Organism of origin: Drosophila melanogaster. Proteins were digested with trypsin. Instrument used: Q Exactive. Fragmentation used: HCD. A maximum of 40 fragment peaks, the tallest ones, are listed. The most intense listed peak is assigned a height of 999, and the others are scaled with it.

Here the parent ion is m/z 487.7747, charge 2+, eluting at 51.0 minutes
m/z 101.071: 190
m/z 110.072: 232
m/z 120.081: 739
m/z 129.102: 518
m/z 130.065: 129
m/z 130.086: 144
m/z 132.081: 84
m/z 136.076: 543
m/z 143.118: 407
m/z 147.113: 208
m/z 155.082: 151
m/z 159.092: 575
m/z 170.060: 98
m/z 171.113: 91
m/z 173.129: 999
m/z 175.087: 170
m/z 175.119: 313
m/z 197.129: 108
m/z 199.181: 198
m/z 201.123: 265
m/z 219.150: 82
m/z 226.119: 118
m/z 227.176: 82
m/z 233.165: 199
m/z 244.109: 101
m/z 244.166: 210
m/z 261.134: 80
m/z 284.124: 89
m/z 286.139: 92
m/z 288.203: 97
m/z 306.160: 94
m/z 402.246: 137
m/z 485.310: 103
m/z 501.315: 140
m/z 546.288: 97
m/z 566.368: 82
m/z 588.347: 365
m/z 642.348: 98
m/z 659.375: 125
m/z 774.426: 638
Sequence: TVWSVINR (99%)
Precursor mass error: +0.3 ppm; Bond coverage: 5 of 7; Protein: Polypeptide N-acetylgalactosaminyltransferase 5 (Pgant5, Q6WV17); Protein positions: 206-213; Order taken from the database: T1-V2, I6-N7
Peak labels:
m/z 101.071: 190 "none"
m/z 110.072: 232 "none"
m/z 120.081: 739 "none"
m/z 129.102: 518 "none"
m/z 130.065: 129 "none"
m/z 130.086: 144 "none"
m/z 132.081: 84 "none"
m/z 136.076: 543 "none"
m/z 143.118: 407 "none"
m/z 147.113: 208 "none"
m/z 155.082: 151 "none"
m/z 159.092: 575 "imm(W)"
m/z 170.060: 98 "none"
m/z 171.113: 91 "none"
m/z 173.129: 999 "a2"
m/z 175.087: 170 "none"
m/z 175.119: 313 "y1"
m/z 197.129: 108 "none"
m/z 199.181: 198 "none"
m/z 201.123: 265 "b2"
m/z 219.150: 82 "none"
m/z 226.119: 118 "none"
m/z 227.176: 82 "none"
m/z 233.165: 199 "none"
m/z 244.109: 101 "none"
m/z 244.166: 210 "none"
m/z 261.134: 80 "none"
m/z 284.124: 89 "none"
m/z 286.139: 92 "none"
m/z 288.203: 97 "none"
m/z 306.160: 94 "none"
m/z 402.246: 137 "y3"
m/z 485.310: 103 "none"
m/z 501.315: 140 "y4"
m/z 546.288: 97 "none"
m/z 566.368: 82 "none"
m/z 588.347: 365 "y5"
m/z 642.348: 98 "none"
m/z 659.375: 125 "none"
m/z 774.426: 638 "y6"